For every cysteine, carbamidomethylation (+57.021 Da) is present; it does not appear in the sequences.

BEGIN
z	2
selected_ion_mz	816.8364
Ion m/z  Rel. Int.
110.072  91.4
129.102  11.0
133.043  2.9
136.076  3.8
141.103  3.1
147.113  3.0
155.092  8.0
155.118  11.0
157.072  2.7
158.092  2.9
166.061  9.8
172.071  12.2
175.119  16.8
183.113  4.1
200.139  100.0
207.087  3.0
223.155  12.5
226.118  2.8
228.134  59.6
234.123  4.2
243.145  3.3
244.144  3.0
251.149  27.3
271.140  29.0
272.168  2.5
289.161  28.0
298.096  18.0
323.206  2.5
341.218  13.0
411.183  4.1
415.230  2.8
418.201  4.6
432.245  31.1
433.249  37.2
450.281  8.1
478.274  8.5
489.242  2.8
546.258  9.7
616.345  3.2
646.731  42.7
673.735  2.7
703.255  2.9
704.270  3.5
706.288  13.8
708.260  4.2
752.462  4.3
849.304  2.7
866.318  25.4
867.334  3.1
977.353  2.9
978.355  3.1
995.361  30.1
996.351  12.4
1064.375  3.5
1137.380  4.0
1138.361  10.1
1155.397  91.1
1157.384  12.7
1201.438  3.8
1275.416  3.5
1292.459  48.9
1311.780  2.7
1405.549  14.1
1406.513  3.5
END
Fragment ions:
y1 +R: 175.119
y2 +N: 289.161
y3 +E: 418.201
y4 +A: 489.242
y5 +G: 546.258
y6 +C: 706.288
y7 +C: 866.318
y8 +E: 995.361
y9 +C: 1155.397
y10 +H: 1292.459
y10++: 646.731
y11 +L: 1405.549
b2 +NI: 228.134
b3 +L: 341.218
b4 +H: 478.274
y1-NH3: 158.092
y7-NH3: 849.304
y8-H2O: 977.353
y8-NH3: 978.355
y9-H2O: 1137.380
y9-NH3: 1138.361
y10-NH3: 1275.416
b3-H2O: 323.206
a2: 200.139
a4: 450.281
int LH-CO: 223.155
int LH: 251.149
int HC: 298.096
int LHC: 411.183
imm H: 110.072
imm C(cam): 133.043
Ranked matches:
#1 NILHCECCGAENR	high
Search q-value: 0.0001; Protein: DNA-directed RNA polymerase subunit (NCU05251, Q7S892); Protein positions: 26-38; Organism: Neurospora crassa; Order not fixed by the main ion series: N1-I2

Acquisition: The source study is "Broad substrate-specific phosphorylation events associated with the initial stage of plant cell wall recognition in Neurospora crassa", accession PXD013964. Derived from Neurospora crassa. Peptides were produced with trypsin as the protease. The instrument in this experiment was Q Exactive.